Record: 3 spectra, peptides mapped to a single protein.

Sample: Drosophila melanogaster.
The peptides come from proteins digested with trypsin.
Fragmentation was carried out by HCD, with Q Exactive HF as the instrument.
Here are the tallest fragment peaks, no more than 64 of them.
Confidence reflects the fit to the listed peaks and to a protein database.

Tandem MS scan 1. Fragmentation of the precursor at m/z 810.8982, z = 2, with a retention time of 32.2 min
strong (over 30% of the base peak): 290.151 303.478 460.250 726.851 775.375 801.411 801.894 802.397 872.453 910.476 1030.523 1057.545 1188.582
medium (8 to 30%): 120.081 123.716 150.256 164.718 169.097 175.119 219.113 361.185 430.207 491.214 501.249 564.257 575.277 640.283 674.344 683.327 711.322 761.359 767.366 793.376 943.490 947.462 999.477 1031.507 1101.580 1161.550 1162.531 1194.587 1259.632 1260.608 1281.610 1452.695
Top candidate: APGNSHFVHVDVGER
Posterior probability: 99%
Marked peaks: [(175.119, "y1 +R"), (361.185, "y3 +GE"), (460.250, "y4 +V"), (575.277, "y5 +D"), (674.344, "y6 +V"), (910.476, "y8 +VH"), (1057.545, "y9 +F"), (1194.587, "y10 +H"), (1281.610, "y11 +S"), (1452.695, "y13 +GN"), (726.851, "y13++"), (775.375, "y14++ +P"), (169.097, "b2 +AP"), (564.257, "b6"), (711.322, "b7 +F"), (947.462, "b9 +VH"), (1161.550, "b11 +VD"), (1260.608, "b12 +V"), (793.376, "b8-NH3"), (683.327, "a7"), (801.894, "p-H2O++"), (802.397, "p-NH3++"), (640.283, "PGNSHF internal"), (120.081, "immonium F")]

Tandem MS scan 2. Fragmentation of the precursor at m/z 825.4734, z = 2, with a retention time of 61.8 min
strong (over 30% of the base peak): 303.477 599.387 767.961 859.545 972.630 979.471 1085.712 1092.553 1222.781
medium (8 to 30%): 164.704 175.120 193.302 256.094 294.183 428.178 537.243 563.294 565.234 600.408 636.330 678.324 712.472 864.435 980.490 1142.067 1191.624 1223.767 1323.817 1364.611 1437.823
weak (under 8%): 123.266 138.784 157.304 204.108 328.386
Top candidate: DPNTHLIFLPTLLR
Posterior probability: 99%
Marked peaks: [(175.120, "y1 +R"), (599.387, "y5"), (712.472, "y6 +L"), (859.545, "y7 +F"), (972.630, "y8 +I"), (1085.712, "y9 +L"), (1222.781, "y10 +H"), (1323.817, "y11 +T"), (767.961, "y13++ +PN"), (428.178, "b4"), (565.234, "b5 +H"), (678.324, "b6 +L"), (537.243, "a5"), (563.294, "PNTHL internal")]

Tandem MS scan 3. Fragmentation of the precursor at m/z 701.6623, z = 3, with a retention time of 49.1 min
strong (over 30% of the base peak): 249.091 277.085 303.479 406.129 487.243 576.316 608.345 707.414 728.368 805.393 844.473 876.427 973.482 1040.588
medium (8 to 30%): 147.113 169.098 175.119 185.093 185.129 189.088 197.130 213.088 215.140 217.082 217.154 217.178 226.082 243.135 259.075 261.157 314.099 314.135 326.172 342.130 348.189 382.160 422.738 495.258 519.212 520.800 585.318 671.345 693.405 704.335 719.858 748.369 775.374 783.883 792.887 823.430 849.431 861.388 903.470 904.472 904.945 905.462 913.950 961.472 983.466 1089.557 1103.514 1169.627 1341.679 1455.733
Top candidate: M[Oxidation]EELENGDEPVHVLFSGGK
Posterior probability: 99%
Marked peaks: [(147.113, "y1 +K"), (261.157, "y3 +GG"), (348.189, "y4 +S"), (495.258, "y5 +F"), (608.345, "y6 +L"), (707.414, "y7 +V"), (844.473, "y8 +H"), (422.738, "y8++"), (1040.588, "y10 +PV"), (520.800, "y10++"), (1169.627, "y11 +E"), (585.318, "y11++"), (1341.679, "y13 +GD"), (671.345, "y13++"), (1455.733, "y14 +N"), (728.368, "y14++"), (792.887, "y15++ +E"), (849.431, "y16++ +L"), (913.950, "y17++ +E"), (277.085, "b2 +M[Oxidation]E"), (406.129, "b3 +E"), (519.212, "b4 +L"), (576.316, "y11-H2O++"), (719.858, "y14-NH3++"), (783.883, "y15-H2O++"), (904.945, "y17-H2O++"), (213.088, "b2-CH4SO"), (259.075, "b2-H2O"), (342.130, "b3-CH4SO"), (249.091, "a2"), (197.130, "PV internal"), (215.140, "EL-CO internal"), (243.135, "EL internal"), (326.172, "EPV internal"), (693.405, "PVHVLF internal")]

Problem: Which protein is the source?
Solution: Thioredoxin domain-containing protein 17 (cl, Q9VMQ9).

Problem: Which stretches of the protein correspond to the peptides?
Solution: MEELENGDEPVHVLFSGGK (17-35), APGNSHFVHVDVGER (60-74), DPNTHLIFLPTLLR (87-100).

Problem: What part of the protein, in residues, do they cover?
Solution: That is 48 of 126 residues, so 38%.